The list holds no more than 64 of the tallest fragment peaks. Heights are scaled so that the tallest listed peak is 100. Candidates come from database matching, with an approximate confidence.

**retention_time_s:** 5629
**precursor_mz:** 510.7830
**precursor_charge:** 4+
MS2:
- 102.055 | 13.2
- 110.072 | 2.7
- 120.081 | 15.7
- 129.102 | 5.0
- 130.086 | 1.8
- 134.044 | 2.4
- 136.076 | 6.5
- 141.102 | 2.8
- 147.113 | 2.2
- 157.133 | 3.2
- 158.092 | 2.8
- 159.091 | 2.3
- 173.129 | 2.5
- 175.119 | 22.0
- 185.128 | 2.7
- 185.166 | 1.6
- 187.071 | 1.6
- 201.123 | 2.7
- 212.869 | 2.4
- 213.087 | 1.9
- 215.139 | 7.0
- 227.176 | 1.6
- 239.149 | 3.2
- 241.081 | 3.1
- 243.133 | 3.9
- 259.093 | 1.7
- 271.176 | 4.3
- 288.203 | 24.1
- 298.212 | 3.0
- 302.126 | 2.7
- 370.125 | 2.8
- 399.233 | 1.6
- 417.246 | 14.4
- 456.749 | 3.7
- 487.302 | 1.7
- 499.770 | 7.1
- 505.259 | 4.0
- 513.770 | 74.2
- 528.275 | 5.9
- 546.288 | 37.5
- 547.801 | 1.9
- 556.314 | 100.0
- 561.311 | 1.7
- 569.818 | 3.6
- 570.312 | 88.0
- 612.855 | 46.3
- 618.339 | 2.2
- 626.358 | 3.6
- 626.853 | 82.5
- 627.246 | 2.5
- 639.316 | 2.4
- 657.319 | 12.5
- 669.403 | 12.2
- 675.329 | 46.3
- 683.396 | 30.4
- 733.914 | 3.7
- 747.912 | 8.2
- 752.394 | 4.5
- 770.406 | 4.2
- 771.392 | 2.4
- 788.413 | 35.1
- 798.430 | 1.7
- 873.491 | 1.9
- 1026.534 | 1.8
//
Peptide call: VRELERENLLLEEELR
Match probability: 99%
PTMs: none
Molecular formula: C87H150N26O30
Error: +0.9 ppm
Explained intensity: 69%
Bond coverage: 9 of 15
Protein: Synemin (Synm, Q70IV5)
Protein positions: 29-44
Taxon: Mus musculus
Stretches of unproven order: V1-E7
Peak identities:
ion	m/z
Imm-E	102.055
b2-NH3++	120.081
y1-NH3	158.092
y1	175.119
int. EL-CO	215.139
int. LL	227.176
b2-NH3	239.149
int. EE-H2O	241.081
int. EL	243.133
int. EE	259.093
y2-NH3	271.176
y2	288.203
y3-H2O	399.233
y3	417.246
b7++	456.749
b8-NH3++	505.259
b8++	513.770
y4-H2O	528.275
y4	546.288
b9-H2O++	561.311
b9++	570.312
b10-NH3++	618.339
b10++	626.853
y5-H2O	657.319
y5	675.329
b11++	683.396
b12++	747.912
y6-H2O	770.406
y6-NH3	771.392
y6	788.413
b8	1026.534

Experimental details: The sample comes from Mus musculus. Sample details: genotype: wild type; material: bladder; extract: integral membrane fraction (carbonate-extracted); time: adult. Proteolysis was carried out with trypsin.